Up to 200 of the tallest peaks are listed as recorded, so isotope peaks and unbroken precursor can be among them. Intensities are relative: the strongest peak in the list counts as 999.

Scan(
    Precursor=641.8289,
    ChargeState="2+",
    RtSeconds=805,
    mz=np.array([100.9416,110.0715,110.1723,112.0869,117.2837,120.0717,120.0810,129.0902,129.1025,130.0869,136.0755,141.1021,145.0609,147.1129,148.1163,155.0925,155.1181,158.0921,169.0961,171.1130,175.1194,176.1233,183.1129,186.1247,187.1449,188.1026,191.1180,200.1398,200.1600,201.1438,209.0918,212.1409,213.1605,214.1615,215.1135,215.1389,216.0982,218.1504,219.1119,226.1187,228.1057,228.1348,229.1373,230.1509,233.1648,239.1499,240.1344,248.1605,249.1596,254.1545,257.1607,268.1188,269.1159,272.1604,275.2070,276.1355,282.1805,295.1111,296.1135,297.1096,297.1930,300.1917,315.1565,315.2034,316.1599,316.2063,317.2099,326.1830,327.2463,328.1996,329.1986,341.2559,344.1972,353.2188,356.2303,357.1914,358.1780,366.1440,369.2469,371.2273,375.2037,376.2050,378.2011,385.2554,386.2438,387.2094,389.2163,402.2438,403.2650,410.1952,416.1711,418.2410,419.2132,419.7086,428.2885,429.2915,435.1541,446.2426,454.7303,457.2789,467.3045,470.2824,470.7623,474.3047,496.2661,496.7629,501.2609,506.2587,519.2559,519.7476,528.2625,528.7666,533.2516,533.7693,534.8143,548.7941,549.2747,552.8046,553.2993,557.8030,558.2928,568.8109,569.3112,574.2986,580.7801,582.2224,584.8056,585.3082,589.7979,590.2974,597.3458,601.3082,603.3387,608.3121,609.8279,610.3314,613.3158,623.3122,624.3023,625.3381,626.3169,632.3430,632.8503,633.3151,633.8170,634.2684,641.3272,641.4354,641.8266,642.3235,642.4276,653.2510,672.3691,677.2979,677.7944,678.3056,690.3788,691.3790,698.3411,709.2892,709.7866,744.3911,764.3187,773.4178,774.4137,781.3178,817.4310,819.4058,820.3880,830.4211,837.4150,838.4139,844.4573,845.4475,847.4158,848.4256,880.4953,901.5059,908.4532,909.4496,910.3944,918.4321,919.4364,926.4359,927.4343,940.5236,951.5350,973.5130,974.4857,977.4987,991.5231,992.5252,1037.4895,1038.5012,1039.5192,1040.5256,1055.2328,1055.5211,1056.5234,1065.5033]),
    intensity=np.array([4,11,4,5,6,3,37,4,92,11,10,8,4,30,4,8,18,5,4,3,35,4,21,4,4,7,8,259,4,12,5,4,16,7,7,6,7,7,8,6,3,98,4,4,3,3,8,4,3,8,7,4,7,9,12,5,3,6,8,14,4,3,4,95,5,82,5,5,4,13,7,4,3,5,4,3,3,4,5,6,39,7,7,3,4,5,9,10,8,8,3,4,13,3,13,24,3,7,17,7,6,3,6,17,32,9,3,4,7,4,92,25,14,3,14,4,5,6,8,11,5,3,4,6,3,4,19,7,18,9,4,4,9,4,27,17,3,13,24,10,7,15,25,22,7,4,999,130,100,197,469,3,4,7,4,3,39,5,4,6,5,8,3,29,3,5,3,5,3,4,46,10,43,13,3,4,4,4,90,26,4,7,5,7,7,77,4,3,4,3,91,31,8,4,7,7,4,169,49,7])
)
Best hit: NIFAM[Oxidation]SEAQKK
ID confidence: confident
Mods: oxidation on M5
Molecular formula: C55H91N15O18S
Mass error: +3.5 ppm
Share of listed intensity explained: 37%
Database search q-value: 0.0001
Organism: Methanococcus maripaludis
Order not fixed by the main ion series: S6-E7
What each peak is: 147.1129 (y1 +K); 275.2070 (y2 +K); 403.2650 (y3 +Q); 474.3047 (y4 +A); 690.3788 (y6 +SE); 837.4150 (y7 +M[Oxidation]); 419.2132 (y7++); 908.4532 (y8 +A); 454.7303 (y8++); 1055.5211 (y9 +F); 528.2625 (y9++); 584.8056 (y10++ +I); 228.1348 (b2 +NI); 375.2037 (b3 +F); 446.2426 (b4 +A); 129.1025 (y1-H2O); 130.0869 (y1-NH3); 385.2554 (y3-H2O); 386.2438 (y3-NH3); 457.2789 (y4-NH3); 672.3691 (y6-H2O); 773.4178 (y7-CH4SO); 819.4058 (y7-H2O); 820.3880 (y7-NH3); 387.2094 (y7-CH4SO++); 844.4573 (y8-CH4SO); 991.5231 (y9-CH4SO); 496.2661 (y9-CH4SO++); 519.2559 (y9-H2O++); 519.7476 (y9-NH3++); 552.8046 (y10-CH4SO++); 357.1914 (b3-H2O); 358.1780 (b3-NH3); 200.1398 (a2); 609.8279 (prec-CH4SO++); 633.3151 (prec-NH3++); 641.8266 (prec++); 191.1180 (internal FA-CO); 219.1119 (internal FA); 257.1607 (internal QK); 328.1996 (internal AQK); 435.1541 (internal AM[Oxidation]SE); 120.0810 (immonium F); 148.1163 (y1 isotope); 201.1438 (a2 isotope); 229.1373 (b2 isotope); 376.2050 (b3 isotope); 496.7629 (y9-CH4SO++ isotope); 528.7666 (y9++ isotope); 585.3082 (y10++ isotope); 610.3314 (prec-CH4SO++ isotope); 633.8170 (prec-NH3++ isotope); 691.3790 (y6 isotope); 838.4139 (y7 isotope); 909.4496 (y8 isotope); 992.5252 (y9-CH4SO isotope); 1056.5234 (y9 isotope)

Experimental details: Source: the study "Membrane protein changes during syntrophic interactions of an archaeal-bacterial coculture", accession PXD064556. Species in the dataset: Nitratidesulfovibrio vulgaris str. Hildenborough and Methanococcus maripaludis S2. Conditions of this sample: treatment: monoculture; material: whole cells; medium: CCMA medium, anaerobic, 37 °C; time: stationary phase. Protease for the digest: trypsin. The measurements used Orbitrap Exploris 480 as the mass spectrometer and HCD for fragmentation.